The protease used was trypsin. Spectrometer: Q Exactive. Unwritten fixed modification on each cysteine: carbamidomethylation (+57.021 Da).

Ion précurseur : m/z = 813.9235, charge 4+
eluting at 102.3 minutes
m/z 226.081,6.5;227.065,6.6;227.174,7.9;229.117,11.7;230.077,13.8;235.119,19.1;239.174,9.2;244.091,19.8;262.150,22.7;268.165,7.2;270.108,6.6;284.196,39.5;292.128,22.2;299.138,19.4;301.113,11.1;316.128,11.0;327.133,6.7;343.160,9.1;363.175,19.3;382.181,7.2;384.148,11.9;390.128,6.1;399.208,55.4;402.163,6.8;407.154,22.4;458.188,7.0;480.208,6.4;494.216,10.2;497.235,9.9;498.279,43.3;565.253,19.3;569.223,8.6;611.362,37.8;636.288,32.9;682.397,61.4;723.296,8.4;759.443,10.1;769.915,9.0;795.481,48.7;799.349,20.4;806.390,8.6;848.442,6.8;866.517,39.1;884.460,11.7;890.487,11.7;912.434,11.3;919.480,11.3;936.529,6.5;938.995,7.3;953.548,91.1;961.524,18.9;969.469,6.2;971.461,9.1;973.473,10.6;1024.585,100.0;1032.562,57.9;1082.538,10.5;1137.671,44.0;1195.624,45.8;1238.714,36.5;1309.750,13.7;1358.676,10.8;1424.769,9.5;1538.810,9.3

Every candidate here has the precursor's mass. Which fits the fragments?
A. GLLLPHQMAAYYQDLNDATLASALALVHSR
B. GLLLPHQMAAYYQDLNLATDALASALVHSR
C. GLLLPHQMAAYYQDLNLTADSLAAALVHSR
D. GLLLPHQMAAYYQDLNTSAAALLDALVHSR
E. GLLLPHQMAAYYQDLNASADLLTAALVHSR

Answer: A
Matches (b and y ions) = 22 for A, 17 for B, 16 for C, 15 for D and 15 for E.

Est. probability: 99%
Fragment ions:
227.174  internal-LL
229.117  internal-DL
230.077  internal-ND
235.119  internal-PH
244.091  internal-QD
262.150  y2
284.196  b3
292.128  internal-YQ
299.138  internal-YY-CO
301.113  internal-NDA
327.133  internal-YY
343.160  internal-DLN
363.175  internal-PHQ
382.181  y3-NH3
399.208  y3
402.163  internal-NDAT
407.154  internal-YQD
458.188  internal-DLND
494.216  internal-PHQM
498.279  y4
565.253  internal-PHQMA
611.362  y5
636.288  internal-PHQMAA
682.397  y6
759.443  b7
769.915  y15 2+
795.481  y7
866.517  y8
890.487  b8
936.529  y9-NH3
938.995  y18-H2O 2+
953.548  y9
961.524  b9
1024.585  y10
1032.562  b10
1137.671  y11
1195.624  b11
1238.714  y12
1309.750  y13
1358.676  b12
1424.769  y14
1538.810  y15